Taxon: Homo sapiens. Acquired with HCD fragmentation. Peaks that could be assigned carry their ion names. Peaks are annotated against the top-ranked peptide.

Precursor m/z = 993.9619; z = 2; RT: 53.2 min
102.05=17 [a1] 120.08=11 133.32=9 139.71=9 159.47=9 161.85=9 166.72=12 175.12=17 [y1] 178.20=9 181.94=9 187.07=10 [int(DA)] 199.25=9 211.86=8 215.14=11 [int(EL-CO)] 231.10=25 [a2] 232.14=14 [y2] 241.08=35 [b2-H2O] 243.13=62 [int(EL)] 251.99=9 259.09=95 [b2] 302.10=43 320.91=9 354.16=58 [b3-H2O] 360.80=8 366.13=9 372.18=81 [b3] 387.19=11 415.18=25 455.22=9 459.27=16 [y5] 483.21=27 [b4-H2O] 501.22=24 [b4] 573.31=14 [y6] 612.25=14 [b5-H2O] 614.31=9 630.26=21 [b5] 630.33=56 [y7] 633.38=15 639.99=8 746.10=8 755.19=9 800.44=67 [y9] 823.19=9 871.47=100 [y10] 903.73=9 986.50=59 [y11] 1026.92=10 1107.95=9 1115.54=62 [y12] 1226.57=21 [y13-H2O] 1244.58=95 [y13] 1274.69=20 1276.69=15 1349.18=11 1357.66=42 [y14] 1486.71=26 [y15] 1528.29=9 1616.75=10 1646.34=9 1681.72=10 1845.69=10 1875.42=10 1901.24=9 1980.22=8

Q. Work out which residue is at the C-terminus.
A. Arginine (R)

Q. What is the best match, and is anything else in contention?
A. EELEEIEEDAGLGNGGLGR - high

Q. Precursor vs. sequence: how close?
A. Error in ppm: -4.3 (calculated m/z 993.9662).

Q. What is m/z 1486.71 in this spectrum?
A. The ion at m/z 1486.71 is y15, corresponding to the last 15 residues (EIEEDAGLGNGGLGR), charge 1+.

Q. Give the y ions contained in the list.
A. y1, y2, y5, y6, y7, y9, y10, y11, y12, y13, y14 and y15.